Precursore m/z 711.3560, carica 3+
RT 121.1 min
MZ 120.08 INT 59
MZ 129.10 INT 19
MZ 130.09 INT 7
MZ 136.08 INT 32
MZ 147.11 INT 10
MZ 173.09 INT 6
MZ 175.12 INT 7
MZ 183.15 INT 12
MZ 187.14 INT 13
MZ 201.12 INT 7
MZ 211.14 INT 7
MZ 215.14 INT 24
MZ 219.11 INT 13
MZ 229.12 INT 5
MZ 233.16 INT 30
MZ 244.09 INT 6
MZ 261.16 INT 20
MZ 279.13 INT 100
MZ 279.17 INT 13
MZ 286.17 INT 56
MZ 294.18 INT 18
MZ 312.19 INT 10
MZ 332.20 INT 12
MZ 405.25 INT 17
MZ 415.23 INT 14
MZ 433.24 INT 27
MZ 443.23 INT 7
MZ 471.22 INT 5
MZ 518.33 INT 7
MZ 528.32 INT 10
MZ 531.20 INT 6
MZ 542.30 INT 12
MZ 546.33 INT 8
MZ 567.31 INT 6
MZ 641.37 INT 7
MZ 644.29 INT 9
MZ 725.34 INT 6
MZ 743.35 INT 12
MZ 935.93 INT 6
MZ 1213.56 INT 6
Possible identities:
- TADQDLVVDAGQPLTMVVPY - 90%
Chemical formula: C94H150N22O32S | Calculated monoisotopic mass: 2131.0507 Da | Matched intensity: 36% | Cleavages seen: 6 of 19 | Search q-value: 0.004 | Source protein: Titin (Ttn, A2ASS6) | Position in protein: 14793-14812 | Taxon: Mus musculus | Specificity: one end was not made by the enzyme | Order not shown by the fragments: T1-A2, D3-D5, V8-Q12, P13-V18, P19-Y20
Fragment ions:
Y immonium	136.08
b2	173.09
int(DAG)	244.09
y2	279.13
int(PLT-H2O)	294.18
int(PLT)	312.19
int(PLTM)	443.23
b5	531.20
int(PLTMV)	542.30
int(PLTMVV)	641.37
b6	644.29
b7-H2O	725.34
b7	743.35
b12	1213.56

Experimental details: This sample is of Mus musculus origin. The sample: strain: C57BL/6J; material: quadriceps muscle; extract: multiplexed kinase inhibitor bead enrichment. Proteins were cut into peptides with trypsin. Instrument = Q Exactive HF; fragmentation = HCD.